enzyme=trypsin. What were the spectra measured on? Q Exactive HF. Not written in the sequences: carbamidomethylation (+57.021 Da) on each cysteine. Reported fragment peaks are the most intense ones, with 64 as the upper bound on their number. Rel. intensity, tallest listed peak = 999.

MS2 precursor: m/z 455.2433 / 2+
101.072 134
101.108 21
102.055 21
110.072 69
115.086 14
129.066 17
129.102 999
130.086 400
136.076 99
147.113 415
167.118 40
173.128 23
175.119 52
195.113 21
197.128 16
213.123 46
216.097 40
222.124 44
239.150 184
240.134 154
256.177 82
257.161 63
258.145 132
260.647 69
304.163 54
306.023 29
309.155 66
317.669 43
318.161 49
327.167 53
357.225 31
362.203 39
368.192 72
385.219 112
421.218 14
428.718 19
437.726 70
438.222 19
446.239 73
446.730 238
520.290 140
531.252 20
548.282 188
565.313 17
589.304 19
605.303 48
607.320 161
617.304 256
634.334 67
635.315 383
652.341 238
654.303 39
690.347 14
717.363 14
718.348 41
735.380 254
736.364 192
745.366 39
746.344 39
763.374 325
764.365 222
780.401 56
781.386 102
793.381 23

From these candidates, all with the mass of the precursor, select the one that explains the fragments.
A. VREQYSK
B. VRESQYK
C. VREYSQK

C fits best. b and y ions matched to peaks: 5 for A, 5 for B and 9 for C.

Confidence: 98%
Labelled peaks: 101.072: immonium Q; 101.108: immonium K; 102.055: immonium E; 129.102: y1-H2O; 130.086: y1-NH3; 136.076: immonium Y; 147.113: y1; 216.097: internal-SQ; 239.150: b2-NH3; 256.177: b2; 257.161: y2-H2O; 258.145: y2-NH3; 309.155: b5-H2O++; 318.161: b5++; 357.225: a3; 362.203: y3; 368.192: b3-NH3; 385.219: b3; 446.239: prec-H2O++; 446.730: prec-NH3++; 520.290: a4; 531.252: b4-NH3; 548.282: b4; 607.320: a5; 617.304: b5-H2O; 635.315: b5; 654.303: y5; 735.380: a6; 745.366: b6-H2O; 746.344: b6-NH3; 763.374: b6; 793.381: y6-NH3